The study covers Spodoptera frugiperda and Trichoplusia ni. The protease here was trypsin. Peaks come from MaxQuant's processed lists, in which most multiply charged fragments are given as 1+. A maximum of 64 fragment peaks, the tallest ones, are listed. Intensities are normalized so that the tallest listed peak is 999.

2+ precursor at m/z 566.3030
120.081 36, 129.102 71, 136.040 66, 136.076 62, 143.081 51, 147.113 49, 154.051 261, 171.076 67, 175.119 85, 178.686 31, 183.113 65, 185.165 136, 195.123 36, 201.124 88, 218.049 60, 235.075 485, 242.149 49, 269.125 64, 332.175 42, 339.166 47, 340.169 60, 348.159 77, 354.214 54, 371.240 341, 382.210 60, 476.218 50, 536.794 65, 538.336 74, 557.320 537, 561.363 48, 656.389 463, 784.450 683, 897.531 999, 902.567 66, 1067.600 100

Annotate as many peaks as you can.
ion	m/z
b2-CH4SO	171.076
y1	175.119
b2	235.075
LQ internal	242.149
b3	348.159
y3-NH3	354.214
y3	371.240
b4	476.218
y4	557.320
y5	656.389
y6	784.450
y7	897.531

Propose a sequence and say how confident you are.
SM(ox)LQVWPVR
Conf.: very high

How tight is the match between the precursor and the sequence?
Compared with the calculated m/z (566.3026), the error amounts to +0.7 ppm.

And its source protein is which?
H(+)-transporting two-sector ATPase (LOC113496116, A0A7E5VRS4, Trichoplusia ni), residues 204 to 212.

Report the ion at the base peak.
m/z 897.531 is y7: the last 7 residues (LQVWPVR), charge 1+.